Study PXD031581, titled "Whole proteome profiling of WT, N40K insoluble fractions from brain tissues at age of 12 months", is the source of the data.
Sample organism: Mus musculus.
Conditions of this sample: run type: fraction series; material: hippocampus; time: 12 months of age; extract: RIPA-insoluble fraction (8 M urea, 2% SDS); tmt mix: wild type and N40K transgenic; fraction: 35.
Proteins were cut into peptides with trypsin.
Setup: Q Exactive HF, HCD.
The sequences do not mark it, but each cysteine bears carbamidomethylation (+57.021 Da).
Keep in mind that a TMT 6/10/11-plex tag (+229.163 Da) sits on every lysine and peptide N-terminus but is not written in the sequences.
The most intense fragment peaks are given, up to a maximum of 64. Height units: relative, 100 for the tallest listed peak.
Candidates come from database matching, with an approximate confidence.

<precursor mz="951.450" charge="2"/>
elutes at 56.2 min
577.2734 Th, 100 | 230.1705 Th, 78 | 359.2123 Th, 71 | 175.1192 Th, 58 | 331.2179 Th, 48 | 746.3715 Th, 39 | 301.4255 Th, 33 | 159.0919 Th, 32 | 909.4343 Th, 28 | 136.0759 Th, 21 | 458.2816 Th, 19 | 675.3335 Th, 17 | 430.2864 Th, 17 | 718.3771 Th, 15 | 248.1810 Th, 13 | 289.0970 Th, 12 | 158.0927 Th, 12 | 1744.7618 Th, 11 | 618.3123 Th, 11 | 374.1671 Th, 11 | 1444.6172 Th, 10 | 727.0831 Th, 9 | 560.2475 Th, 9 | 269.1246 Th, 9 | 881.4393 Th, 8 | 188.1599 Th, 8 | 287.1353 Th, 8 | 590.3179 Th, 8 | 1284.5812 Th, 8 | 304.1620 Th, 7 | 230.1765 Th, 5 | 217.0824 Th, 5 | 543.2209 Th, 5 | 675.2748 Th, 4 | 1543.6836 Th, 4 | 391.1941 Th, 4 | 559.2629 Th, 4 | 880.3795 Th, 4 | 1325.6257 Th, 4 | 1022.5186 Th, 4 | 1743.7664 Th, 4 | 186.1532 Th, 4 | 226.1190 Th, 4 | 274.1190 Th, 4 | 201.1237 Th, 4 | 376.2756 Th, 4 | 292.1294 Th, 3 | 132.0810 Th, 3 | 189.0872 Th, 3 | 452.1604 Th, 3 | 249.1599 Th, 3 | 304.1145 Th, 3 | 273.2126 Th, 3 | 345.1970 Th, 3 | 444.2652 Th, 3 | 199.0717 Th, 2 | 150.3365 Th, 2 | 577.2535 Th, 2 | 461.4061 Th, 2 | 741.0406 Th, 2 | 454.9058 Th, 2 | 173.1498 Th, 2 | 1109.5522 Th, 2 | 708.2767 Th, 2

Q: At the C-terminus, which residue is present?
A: R (arginine).

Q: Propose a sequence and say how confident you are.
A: EVCGAYLSTDWSER
Est. probability: 0.99

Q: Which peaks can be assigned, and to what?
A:
136.0759 Y immonium
158.0927 y1-NH3+
159.0919 W immonium
175.1192 y1+
189.0872 internal ST
199.0717 internal TD-H2O
201.1237 internal LS
217.0824 internal TD
230.1705 cleaved tag
274.1190 internal WS
287.1353 y2-NH3+
289.0970 internal CGA
292.1294 internal GAY
304.1145 internal STD
304.1620 y2+
331.2179 a1+
359.2123 b1+
374.1671 y3-NH3+
391.1941 y3+
430.2864 a2+
452.1604 internal CGAY
458.2816 b2+
559.2629 y4-H2O+
560.2475 y4-NH3+
577.2734 y4+
590.3179 a3+
618.3123 b3+
675.2748 y5-NH3+
675.3335 b4+
718.3771 a5+
746.3715 b5+
880.3795 y7+
881.4393 a6+
909.4343 b6+
1022.5186 b7+
1109.5522 b8+
1284.5812 y11+
1325.6257 b10+
1444.6172 y12+
1543.6836 y13+